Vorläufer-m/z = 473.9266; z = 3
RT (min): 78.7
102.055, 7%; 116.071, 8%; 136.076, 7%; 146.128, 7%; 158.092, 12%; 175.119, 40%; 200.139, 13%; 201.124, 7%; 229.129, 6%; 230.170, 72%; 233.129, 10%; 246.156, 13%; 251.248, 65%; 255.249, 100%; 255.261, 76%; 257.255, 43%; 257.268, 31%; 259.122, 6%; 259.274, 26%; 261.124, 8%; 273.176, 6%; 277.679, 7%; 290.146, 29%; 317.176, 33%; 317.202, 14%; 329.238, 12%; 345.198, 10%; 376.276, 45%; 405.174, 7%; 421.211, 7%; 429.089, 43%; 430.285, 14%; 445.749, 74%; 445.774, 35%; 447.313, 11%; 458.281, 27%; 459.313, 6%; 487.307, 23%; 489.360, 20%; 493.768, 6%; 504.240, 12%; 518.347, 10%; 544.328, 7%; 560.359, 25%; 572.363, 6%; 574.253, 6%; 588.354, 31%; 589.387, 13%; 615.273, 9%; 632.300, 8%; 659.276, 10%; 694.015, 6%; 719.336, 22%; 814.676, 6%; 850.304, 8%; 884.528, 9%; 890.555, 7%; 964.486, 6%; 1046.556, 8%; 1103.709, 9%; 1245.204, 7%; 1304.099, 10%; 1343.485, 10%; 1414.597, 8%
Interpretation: (tmt)-SLGTISQEEAR, 0.99
Formula: C56[13C]4H103N16[15N]O22
Theoretical neutral mass: 1418.7568 Da
Bonds covered: 9 of 10
Observed mass: 1418.758 Da
Peak identities: y1 175.12, y2 246.16, y4 504.24, y5 632.30, y6 719.34, b1 317.20, b2 430.29, b3 487.31, b4 588.35, y1-NH3 158.09, y2-NH3 229.13, y5-NH3 615.27, a3 459.31, a4 560.36, E immonium 102.06, intact tag 230.17

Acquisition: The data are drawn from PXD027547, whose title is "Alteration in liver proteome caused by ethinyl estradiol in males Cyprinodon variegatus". Organism(s): Cyprinodon variegatus. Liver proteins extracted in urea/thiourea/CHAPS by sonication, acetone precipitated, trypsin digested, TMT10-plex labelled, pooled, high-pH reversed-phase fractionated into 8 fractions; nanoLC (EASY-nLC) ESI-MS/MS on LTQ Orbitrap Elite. Conditions of this sample: run type: fraction series; material: liver; sex: male; TMT mix: 5 ethinyl estradiol 100 ng/L pools and 5 solvent control (DMSO) pools; time: 7 days exposure. Digestion was done with trypsin. Measured on LTQ Orbitrap Elite.